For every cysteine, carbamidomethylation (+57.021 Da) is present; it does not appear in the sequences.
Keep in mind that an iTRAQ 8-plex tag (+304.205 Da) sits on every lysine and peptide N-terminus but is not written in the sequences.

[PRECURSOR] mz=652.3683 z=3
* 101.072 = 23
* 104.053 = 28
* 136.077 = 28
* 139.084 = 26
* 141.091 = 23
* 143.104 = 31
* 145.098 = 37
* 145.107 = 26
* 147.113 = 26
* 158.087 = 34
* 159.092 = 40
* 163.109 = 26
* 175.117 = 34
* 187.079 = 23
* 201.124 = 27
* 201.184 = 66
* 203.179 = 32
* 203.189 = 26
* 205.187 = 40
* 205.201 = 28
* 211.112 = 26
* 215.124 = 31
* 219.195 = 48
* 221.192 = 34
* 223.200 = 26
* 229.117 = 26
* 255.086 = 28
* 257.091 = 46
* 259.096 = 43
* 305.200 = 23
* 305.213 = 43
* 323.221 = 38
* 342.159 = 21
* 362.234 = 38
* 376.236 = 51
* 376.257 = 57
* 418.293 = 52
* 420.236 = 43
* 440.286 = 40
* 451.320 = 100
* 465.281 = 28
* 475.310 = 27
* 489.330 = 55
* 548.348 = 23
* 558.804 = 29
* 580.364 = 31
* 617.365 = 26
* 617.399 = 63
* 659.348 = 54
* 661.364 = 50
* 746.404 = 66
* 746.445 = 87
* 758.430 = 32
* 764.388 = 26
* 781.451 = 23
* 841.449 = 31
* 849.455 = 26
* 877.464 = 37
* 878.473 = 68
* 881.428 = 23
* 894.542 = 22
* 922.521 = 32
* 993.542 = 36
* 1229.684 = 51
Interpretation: ALQEMLANTVEK, probability 0.99
PTMs: only the fixed ones
Molecular formula: C71[13C]14H147N21[15N]2O26S
Calculated mass: 1954.1019 Da
Mass error: -9.6 ppm
Explained intensity: 24%
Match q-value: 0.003
Protein's organism: Felis catus
Precursor neutral mass: 1954.083 Da
Explained peaks: 101.072 = Q immonium, 104.053 = M immonium, 305.213 = tag ion, 376.257 = b1, 451.320 = y1, 489.330 = b2, 580.364 = y2, 617.399 = b3, 661.364 = y9-NH3 2+, 746.445 = b4, 877.464 = b5

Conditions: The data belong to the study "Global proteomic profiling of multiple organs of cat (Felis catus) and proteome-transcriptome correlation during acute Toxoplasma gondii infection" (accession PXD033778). Sample species: Felis catus. The sample: time: 7 days post-infection. Digestion enzyme: trypsin. The mass spectrometer used for acquisition was TripleTOF 5600.